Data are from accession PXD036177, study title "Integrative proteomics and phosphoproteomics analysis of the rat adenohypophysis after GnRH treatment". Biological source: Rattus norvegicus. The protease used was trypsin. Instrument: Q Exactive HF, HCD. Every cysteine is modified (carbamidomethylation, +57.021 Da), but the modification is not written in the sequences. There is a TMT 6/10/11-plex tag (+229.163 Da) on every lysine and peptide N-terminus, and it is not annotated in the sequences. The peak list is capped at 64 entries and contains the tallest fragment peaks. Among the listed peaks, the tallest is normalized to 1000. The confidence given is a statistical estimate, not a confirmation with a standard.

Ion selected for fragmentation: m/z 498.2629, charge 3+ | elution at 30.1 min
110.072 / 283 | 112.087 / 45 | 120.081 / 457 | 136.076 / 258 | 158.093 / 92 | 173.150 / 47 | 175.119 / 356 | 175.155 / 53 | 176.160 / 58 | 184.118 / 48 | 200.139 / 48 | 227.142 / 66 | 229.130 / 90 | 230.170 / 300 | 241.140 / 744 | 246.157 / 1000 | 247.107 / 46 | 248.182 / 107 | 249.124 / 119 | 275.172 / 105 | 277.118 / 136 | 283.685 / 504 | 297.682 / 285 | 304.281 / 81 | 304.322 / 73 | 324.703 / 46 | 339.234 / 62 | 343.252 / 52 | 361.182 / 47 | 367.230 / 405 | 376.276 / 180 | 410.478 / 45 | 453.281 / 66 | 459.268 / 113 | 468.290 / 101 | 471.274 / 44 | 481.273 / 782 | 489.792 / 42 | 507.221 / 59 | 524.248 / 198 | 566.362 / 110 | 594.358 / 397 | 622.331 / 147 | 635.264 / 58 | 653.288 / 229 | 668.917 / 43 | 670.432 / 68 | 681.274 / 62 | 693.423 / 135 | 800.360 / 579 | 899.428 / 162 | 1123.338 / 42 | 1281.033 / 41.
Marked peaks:
y1 175.119
y2 246.157
y3 361.182
y4 524.248
y5 653.288
y6 800.360
y7 899.428
b1 367.230
b1^2 184.118
b2 481.273
b2^2 241.140
b3 594.358
b3^2 297.682
b4 693.423
y1-17 158.093
y2-17 229.130
y4-17 507.221
a1 339.234
a2 453.281
a3 566.362
internal-FE-28 249.124
internal-FE 277.118
Imm-H 110.072
Imm-R-17 112.087
Imm-F 120.081
Imm-Y 136.076
whole tag 230.170
Possible identities:
* HNLVFEYDAR: 99%
Mass error: -0.3 ppm; Bonds covered: 9 of 9; From protein: GRIP and coiled-coil domain-containing protein 2 (Gcc2, D3ZZL9); Residues: 788-797; Taxon: Rattus norvegicus; Precursor neutral mass: 1491.767 Da; Residues whose order the peaks leave open: none